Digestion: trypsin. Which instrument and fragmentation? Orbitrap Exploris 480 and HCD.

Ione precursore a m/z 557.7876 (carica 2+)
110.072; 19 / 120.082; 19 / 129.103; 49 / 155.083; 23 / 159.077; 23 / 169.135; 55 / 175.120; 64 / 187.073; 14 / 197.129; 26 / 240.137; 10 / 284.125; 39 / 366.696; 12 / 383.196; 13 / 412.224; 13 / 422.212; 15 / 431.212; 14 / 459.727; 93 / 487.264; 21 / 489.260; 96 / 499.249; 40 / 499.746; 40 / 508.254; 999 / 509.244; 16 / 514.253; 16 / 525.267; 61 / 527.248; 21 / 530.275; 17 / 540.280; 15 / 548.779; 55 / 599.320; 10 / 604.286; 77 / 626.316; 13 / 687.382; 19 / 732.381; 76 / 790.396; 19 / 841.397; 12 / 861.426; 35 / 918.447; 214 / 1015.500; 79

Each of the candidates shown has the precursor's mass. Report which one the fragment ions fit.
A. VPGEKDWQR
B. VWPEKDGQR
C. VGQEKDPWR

A = VPGEKDWQR.

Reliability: 99%
Peaks accounted for: 155.083 int. PG | 159.077 int. GE-CO | 169.135 a2 | 175.120 y1 | 187.073 int. GE | 197.129 b2 | 284.125 int. PGE | 366.696 y5 2+ | 383.196 b4 | 412.224 int. PGEK | 422.212 y6-H2O 2+ | 431.212 y6 2+ | 459.727 y7 2+ | 489.260 y3 | 499.249 y8-H2O 2+ | 499.746 y8-H2O 2+ isotope | 508.254 y8 2+ | 527.248 int. PGEKD | 548.779 p-H2O 2+ | 604.286 y4 | 626.316 b6 | 732.381 y5 | 861.426 y6 | 918.447 y7 | 1015.500 y8